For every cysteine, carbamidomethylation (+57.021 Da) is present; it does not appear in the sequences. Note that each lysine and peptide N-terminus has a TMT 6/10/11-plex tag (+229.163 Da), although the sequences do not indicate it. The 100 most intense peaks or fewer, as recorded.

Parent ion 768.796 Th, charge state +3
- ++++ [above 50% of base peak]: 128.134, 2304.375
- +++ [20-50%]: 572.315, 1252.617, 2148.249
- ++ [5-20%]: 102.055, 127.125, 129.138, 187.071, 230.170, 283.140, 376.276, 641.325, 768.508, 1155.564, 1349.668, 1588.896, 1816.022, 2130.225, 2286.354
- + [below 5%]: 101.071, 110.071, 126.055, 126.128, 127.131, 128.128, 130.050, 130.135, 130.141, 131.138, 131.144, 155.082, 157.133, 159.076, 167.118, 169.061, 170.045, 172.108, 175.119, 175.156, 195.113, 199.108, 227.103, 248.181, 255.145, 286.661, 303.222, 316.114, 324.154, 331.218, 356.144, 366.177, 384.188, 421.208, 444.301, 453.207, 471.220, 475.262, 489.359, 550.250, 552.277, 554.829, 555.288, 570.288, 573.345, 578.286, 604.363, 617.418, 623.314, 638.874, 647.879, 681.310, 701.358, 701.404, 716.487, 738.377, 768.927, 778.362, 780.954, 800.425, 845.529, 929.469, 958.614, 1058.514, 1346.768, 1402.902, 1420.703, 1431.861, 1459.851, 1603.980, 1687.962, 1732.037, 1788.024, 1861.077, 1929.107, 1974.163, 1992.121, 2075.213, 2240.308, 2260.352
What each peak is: {"376.28": "y1+ +K", "489.36": "y2+ +I", "617.42": "y3+ +Q", "716.49": "y4+ +V", "845.53": "y5+ +E", "958.61": "y6+ +L", "1402.90": "y8+ +SK", "1603.98": "y10+ +SN", "1732.04": "y11+ +Q", "1861.08": "y12+ +E", "1974.16": "y13+ +L", "331.22": "b1+ +T", "444.30": "b2+ +L", "573.35": "b3+ +E", "701.40": "b4+ +Q", "1346.77": "b8+", "1459.85": "b9+ +L", "1588.90": "b10+ +E", "1687.96": "b11+ +V", "1816.02": "b12+ +Q", "1929.11": "b13+ +I", "303.22": "a1+", "1431.86": "a9+", "1788.02": "a12+", "2304.38": "p+", "101.07": "immonium Q", "102.06": "immonium E", "230.17": "intact tag", "126.13": "reporter ion", "127.13": "reporter ion", "127.13": "reporter ion", "128.13": "reporter ion", "128.13": "reporter ion", "129.14": "reporter ion", "130.14": "reporter ion", "130.14": "reporter ion", "131.14": "reporter ion", "131.14": "reporter ion"}
First choice: TLEQSNSKLEVQIK - 0.99
Modified residues: only the fixed ones
Formula: C93[13C]12H181N22[15N]3O31
Theoretical neutral mass: 2303.3669 Da
Cleavages seen: 11 of 13
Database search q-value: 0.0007
Measured neutral mass: 2303.366 Da
Stretches of unproven order: S5-N6, S7-K8

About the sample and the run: The sample under study is from Homo sapiens. Conditions of this sample: material: esophageal biopsy; multiplexed: Barrett's esophagus, paired adjacent normal and non-Barrett's control biopsies. Enzymatic digestion was performed using trypsin. Source instrument: Q Exactive HF-X. Fragments with a clear isotope pattern were recalculated as singly charged ions.